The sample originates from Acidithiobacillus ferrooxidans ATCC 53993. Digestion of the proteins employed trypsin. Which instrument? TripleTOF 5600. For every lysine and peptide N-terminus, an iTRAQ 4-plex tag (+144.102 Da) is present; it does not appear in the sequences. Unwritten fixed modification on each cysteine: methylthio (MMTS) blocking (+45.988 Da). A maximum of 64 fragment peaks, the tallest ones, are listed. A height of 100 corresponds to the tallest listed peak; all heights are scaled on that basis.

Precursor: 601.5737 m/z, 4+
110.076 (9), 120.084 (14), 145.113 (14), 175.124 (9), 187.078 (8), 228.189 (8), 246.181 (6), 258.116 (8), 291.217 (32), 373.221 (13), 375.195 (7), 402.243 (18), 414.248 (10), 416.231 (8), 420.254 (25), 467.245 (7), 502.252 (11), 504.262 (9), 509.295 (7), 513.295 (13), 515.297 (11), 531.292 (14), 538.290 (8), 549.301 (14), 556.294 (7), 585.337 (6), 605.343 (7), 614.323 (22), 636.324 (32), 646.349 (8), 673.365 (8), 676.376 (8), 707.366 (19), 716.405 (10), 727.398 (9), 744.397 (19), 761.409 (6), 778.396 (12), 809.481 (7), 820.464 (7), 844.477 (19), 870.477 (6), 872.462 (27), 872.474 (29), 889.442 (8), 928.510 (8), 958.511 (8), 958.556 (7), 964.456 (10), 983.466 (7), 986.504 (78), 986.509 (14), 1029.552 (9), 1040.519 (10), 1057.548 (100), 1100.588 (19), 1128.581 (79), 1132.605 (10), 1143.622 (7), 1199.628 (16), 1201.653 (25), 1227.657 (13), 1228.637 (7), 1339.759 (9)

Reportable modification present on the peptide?
No reportable modification.

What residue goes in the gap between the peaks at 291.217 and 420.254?
The step is 129.037; glutamate (E) has residue mass 129.043 and matches it.

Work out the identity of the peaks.
291.217: y1
402.243: y2-H2O
420.254: y2
531.292: y3-H2O
549.301: y3
556.294: b10-NH3^2+
614.323: b11^2+
636.324: y4
673.365: b5
707.366: y5
727.398: b6-NH3
744.397: b6
778.396: y6
872.474: b7
889.442: y7-H2O
958.511: a8
964.456: y8
986.504: y19-H2O^2+
986.509: b8
1029.552: a9
1040.519: b9-NH3
1057.548: b9
1100.588: a10
1128.581: b10
1227.657: b11

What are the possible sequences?
LRDSGAQNAAVLVGEAASEEK (0.99)

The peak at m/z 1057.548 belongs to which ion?
Peak at m/z 1057.548, assigned b9: the first 9 residues (LRDSGAQNA), charge 1+.